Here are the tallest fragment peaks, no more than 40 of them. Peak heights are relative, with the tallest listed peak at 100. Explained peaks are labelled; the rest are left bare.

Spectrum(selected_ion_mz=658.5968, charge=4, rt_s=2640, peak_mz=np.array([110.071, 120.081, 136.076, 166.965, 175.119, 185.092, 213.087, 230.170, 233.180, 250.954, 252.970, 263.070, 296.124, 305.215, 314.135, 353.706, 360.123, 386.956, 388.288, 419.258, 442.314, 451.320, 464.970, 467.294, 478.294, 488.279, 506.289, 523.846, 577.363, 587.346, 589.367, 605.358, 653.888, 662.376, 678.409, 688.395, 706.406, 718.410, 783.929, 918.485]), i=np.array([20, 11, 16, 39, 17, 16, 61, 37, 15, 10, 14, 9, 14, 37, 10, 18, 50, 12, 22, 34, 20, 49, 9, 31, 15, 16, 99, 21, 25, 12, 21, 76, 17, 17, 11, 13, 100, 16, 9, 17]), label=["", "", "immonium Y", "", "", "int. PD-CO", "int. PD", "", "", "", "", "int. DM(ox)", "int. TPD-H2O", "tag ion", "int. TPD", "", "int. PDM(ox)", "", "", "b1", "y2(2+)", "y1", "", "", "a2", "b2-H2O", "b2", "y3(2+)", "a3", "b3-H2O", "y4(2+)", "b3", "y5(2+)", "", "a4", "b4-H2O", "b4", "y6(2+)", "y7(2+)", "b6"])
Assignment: (tmtpro)-NSVTPDM(ox)MEEMYK(tmtpro)K(tmtpro) (prob. 0.90) / (tmtpro)-NSVTPDMM(ox)EEMYK(tmtpro)K(tmtpro) (prob. 0.10)
The fragments leave the site open.
Modified residues: a TMTpro tag on the N-terminus, oxidation on M7, a TMTpro tag on K13 and a TMTpro tag on K14 | Chemical formula: C95[13C]21H190N20[15N]6O35S3 | Precursor error: +0.2 ppm | Bonds covered: 12 of 13 | Source protein: Large ribosomal subunit protein uL18 (RPL5, P46777) | Precursor neutral mass: 2630.358 Da

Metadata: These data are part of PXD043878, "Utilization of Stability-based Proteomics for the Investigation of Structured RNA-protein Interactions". Source organism: Homo sapiens. Proteolysis was carried out with trypsin. Measured on Orbitrap Exploris 480 (HCD).